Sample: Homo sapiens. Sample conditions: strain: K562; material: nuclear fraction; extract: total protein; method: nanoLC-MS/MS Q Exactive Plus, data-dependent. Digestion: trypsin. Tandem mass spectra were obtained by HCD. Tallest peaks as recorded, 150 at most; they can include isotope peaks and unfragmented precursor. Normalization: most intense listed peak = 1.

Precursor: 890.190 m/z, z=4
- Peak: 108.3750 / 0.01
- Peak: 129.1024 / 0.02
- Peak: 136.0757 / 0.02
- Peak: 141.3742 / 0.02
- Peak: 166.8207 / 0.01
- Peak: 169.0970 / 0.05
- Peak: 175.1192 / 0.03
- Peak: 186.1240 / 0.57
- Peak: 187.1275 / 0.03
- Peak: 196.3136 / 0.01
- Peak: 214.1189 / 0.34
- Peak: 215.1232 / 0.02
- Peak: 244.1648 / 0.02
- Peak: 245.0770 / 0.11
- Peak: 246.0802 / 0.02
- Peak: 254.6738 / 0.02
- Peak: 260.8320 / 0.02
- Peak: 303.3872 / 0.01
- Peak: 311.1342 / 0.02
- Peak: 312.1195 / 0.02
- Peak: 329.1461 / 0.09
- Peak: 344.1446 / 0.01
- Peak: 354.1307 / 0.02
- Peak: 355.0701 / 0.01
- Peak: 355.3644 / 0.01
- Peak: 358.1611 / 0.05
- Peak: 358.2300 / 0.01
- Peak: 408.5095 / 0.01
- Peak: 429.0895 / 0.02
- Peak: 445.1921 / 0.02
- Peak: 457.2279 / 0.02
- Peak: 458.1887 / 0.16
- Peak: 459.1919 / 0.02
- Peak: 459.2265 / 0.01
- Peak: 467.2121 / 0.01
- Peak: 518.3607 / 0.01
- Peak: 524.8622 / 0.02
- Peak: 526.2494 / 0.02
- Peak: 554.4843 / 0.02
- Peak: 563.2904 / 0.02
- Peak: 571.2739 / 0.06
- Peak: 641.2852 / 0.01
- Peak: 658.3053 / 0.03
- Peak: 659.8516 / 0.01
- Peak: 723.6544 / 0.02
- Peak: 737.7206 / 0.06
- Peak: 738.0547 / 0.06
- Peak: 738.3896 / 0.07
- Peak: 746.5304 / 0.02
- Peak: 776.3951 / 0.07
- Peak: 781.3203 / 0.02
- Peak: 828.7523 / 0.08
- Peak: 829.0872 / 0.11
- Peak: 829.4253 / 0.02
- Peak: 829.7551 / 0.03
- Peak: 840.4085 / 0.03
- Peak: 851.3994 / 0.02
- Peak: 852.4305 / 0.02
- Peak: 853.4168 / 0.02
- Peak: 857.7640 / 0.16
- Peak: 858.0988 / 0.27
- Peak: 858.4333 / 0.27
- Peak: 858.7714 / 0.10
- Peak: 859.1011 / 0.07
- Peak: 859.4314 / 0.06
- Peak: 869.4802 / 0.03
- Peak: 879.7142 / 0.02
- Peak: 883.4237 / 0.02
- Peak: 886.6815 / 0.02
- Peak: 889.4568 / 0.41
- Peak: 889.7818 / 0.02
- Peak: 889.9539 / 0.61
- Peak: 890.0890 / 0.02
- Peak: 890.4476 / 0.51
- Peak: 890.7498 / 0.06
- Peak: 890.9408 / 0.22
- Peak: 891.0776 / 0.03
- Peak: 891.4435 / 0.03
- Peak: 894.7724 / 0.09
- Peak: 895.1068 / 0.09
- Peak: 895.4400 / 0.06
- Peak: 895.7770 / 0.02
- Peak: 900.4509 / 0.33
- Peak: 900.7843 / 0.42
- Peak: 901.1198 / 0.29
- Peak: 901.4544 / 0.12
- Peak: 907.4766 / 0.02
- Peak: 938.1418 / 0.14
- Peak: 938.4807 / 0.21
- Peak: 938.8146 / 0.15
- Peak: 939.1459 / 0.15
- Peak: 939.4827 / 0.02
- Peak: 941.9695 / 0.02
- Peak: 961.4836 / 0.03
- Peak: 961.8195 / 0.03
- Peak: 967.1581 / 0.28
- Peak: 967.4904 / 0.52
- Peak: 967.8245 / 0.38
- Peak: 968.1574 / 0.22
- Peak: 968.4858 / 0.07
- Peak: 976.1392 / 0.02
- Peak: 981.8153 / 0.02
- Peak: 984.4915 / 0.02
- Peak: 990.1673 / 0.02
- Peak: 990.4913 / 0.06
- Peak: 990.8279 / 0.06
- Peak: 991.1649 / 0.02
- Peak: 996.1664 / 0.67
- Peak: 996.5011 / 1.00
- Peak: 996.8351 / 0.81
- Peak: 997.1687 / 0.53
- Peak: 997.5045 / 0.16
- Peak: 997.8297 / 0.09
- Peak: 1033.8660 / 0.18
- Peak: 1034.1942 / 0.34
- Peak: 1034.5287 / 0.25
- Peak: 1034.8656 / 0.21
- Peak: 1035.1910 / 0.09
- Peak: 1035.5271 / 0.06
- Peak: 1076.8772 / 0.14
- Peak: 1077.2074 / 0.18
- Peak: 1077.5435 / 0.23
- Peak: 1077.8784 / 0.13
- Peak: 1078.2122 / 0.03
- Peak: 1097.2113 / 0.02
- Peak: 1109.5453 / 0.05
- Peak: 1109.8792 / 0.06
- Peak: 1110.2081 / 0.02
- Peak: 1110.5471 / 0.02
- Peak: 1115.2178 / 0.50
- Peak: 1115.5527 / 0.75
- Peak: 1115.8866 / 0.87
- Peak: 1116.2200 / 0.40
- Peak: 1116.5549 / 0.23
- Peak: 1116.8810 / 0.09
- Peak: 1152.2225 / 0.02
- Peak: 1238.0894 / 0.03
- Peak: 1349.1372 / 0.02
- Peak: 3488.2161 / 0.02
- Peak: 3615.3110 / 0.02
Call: NVDELSSLQSSADTSSSRPGSRVPTEPPATSVAAR with an M+1 precursor
Est. probability: 50%
Lower-ranked matches: NVDELSSLQ(deam)SSADTSSSRPGSRVPTEPPATSVAAR, probability 40%
From protein: Zinc finger protein 592 (ZNF592, Q92610)
Protein's organism: Homo sapiens
Observed mass: 3556.731 Da (M+1 peak)
What each peak is, taking the likeliest candidate: 996.5011: y30^3 iso1 | 1115.8866: y33^3 iso2 | 996.8351: y30^3 iso2 | 1115.5527: y33^3 iso1 | 996.1664: y30^3 | 186.1240: a2 | 997.1687: y30^3 iso3 | 967.4904: y29^3 iso1 | 1115.2178: y33^3 | 900.7843: y27^3 iso1 | 1116.2200: y33^3 iso3 | 967.8245: y29^3 iso2 | 1034.1942: y31^3 iso1 | 214.1189: b2 | 900.4509: y27^3 | 901.1198: y27^3 iso2 | 967.1581: y29^3 | 858.0988: y26^3 iso1 | 858.4333: y26^3 iso2 | 1034.5287: y31^3 iso2 | 1077.5435: y32^3 iso2 | 968.1574: y29^3 iso3 | 1034.8656: y31^3 iso3 | 938.4807: y28^3 iso1 | 1033.8660: y31^3 | 1077.2074: y32^3 iso1 | 458.1887: b4 | 857.7640: y26^3 | 938.8146: y28^3 iso2 | 939.1459: y28^3 iso3 | 1076.8772: y32^3 | 938.1418: y28^3 | 1077.8784: y32^3 iso3 | 901.4544: y27^3 iso3 | 829.0872: y25^3 iso1 | 245.0770: int(DE) | 858.7714: y26^3 iso3 | 329.1461: b3 | 828.7523: y25^3 | 738.3896: y22^3 iso2 | 738.0547: y22^3 iso1 | 571.2739: b5 | 737.7206: y22^3 | 358.1611: int(DEL) | 169.0970: int(PA) | 658.3053: b6 | 829.7551: y25^3 iso3 | 869.4802: y9 | 840.4085: b8-H2O | 187.1275: a2 iso1 | 175.1192: y1 | 312.1195: b3-NH3 | 829.4253: y25^3 iso2 | 246.0802: int(DE) iso1 | 311.1342: b3-H2O | 459.1919: b4 iso1 | 457.2279: int(VDEL) | 215.1232: b2 iso1 | 445.1921: int(DELS) | 344.1446: int(VDE)